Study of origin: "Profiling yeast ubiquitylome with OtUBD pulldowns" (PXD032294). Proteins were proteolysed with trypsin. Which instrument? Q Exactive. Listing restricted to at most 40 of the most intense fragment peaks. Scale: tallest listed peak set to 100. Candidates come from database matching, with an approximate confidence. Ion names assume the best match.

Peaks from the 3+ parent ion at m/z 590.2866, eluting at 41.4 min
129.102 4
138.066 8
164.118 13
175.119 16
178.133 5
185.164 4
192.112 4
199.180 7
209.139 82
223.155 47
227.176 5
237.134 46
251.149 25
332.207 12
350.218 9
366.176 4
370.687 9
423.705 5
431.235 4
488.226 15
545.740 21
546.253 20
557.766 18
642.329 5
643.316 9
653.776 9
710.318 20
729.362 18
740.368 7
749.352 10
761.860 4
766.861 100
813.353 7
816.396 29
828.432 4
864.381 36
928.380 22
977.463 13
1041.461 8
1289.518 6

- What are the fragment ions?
  175.119  y1
199.180  int(II-CO)
209.139  a2
227.176  int(II)
237.134  b2
332.207  b3-H2O
350.218  b3
423.705  y6++
488.226  y7++
545.740  y8++
653.776  y10++
710.318  y11++
766.861  y12++
816.396  y13++
1289.518  y10-NH3

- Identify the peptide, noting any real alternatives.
  HVIITDDEEEEQRR
Confidence in the match: 99%
Close rivals: -